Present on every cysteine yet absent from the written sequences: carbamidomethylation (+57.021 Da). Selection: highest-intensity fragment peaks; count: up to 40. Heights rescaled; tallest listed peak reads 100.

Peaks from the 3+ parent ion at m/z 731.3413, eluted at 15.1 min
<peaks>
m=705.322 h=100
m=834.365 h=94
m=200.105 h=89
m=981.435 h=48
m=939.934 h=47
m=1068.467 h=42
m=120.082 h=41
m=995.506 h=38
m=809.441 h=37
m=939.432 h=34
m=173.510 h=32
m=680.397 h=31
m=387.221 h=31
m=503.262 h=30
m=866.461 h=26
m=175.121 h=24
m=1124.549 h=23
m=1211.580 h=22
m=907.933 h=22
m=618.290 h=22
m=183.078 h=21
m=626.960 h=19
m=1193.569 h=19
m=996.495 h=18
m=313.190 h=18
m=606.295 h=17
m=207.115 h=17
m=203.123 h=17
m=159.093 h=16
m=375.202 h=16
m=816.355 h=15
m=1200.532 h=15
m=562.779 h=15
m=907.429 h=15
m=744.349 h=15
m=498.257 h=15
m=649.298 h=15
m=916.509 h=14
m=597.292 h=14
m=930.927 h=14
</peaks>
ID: MVRPPVEGEESFESDQAER
Conf.: 0.99
Elemental formula: C91H142N26O35S
Calculated mass: 2190.9852 Da
Matched intensity: 73%
Protein match: Alanine aminotransferase, mitochondrial (ALT1, P52893)
Observed mass: 2191.002 Da
Residues the ladder does not order: M1-R3, P4-V6, A17-E18
Ions assigned:
m/z 175.121: y1
m/z 375.202: y3
m/z 503.262: y4
m/z 618.290: y5
m/z 705.322: y6
m/z 834.365: y7
m/z 981.435: y8
m/z 1068.467: y9
m/z 387.221: b3
m/z 680.397: b6
m/z 809.441: b7
m/z 866.461: b8
m/z 995.506: b9
m/z 498.257: b9(2+)
m/z 1124.549: b10
m/z 562.779: b10(2+)
m/z 1211.580: b11
m/z 606.295: b11(2+)
m/z 744.349: b13(2+)
m/z 816.355: y7-H2O
m/z 1193.569: b11-H2O
m/z 597.292: b11-H2O(2+)
m/z 203.123: a2
m/z 200.105: int(QA)
m/z 120.082: imm F

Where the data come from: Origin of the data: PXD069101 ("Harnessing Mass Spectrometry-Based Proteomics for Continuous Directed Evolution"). Origin (species): Saccharomyces cerevisiae. The sample: method: nano C18 LC, Orbitrap Fusion DDA, label-free. The digestion used trypsin. Peptides were fragmented with HCD.